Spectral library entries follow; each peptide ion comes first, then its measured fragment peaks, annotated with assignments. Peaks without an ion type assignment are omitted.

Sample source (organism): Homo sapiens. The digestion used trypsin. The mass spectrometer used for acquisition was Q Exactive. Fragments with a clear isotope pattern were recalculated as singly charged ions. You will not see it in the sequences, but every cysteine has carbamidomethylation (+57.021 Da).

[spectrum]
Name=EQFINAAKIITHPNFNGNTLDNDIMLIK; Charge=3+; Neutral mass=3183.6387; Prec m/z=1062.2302
120.0818 : 35 (imm. F); 129.1035 : 102 (y1-H2O)
130.0875 : 70 (y1-NH3); 147.1138 : 158 (y1)
187.1454 : 28 (y3++); 260.1986 : 189 (y2)
328.2263 : 23 (internal IIT); 343.1627 : 34 (internal LDN)
345.1064 : 64 (internal DND); 358.2176 : 24 (internal IML)
373.2829 : 148 (y3); 458.1908 : 79 (internal LDND)
465.2859 : 224 (internal IITH); 504.3246 : 144 (y4)
617.4082 : 107 (y5); 732.4394 : 23 (y6)
846.4824 : 124 (y7); 961.5096 : 251 (y8)
969.4814 : 34 (y17-H2O++); 1074.5872 : 54 (y9)
1175.6420 : 40 (y10); 1346.7098 : 34 (y12)
1460.7480 : 39 (y13); 1801.8872 : 44 (y16-NH3)
1818.9189 : 656 (y16); 1955.9606 : 55 (y17)
2057.0254 : 75 (y18); 2266.1665 : 108 (y20-NH3)
2283.1982 : 1000 (y20)
Chance of being right: 0.90